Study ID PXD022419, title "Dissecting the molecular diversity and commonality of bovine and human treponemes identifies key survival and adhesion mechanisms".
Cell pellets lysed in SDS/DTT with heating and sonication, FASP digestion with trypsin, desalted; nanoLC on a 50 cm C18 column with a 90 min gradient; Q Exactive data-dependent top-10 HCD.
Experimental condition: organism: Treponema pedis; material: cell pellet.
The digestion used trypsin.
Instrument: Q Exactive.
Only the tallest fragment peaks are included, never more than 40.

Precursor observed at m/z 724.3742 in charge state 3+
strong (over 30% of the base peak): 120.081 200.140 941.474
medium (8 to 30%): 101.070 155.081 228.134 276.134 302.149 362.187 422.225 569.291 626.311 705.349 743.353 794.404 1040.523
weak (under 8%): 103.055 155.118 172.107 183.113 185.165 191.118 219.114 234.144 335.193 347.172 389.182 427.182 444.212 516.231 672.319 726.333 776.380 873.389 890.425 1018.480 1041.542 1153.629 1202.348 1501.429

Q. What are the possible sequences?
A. NLTDVEAFQLVFAPGFSTSK
Match confidence: near certain, 99%

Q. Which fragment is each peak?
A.
immonium Q 101.070
immonium F 120.081
int(PG) 155.081
int(AF-CO) 191.118
a2 200.140
int(AF) 219.114
b2 228.134
y2 234.144
int(FQ) 276.134
int(PGF) 302.149
y3 335.193
int(AFQ) 347.172
y7^2 362.187
int(PGFS) 389.182
y4 422.225
b4-NH3 427.182
b4 444.212
y5 569.291
y6 626.311
b6 672.319
y7-H2O 705.349
b7-NH3 726.333
b7 743.353
y8 794.404
b8-NH3 873.389
b8 890.425
y9 941.474
b9 1018.480
y11 1153.629

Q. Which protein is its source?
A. Chemotaxis protein CheA (cheA, S5ZLZ8, Treponema pedis), residues 590 to 609.

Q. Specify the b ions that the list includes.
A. b2, b4, b6, b7, b8 and b9.

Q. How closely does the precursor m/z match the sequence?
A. Since the calculated m/z is 724.3722, the error works out to +2.8 ppm.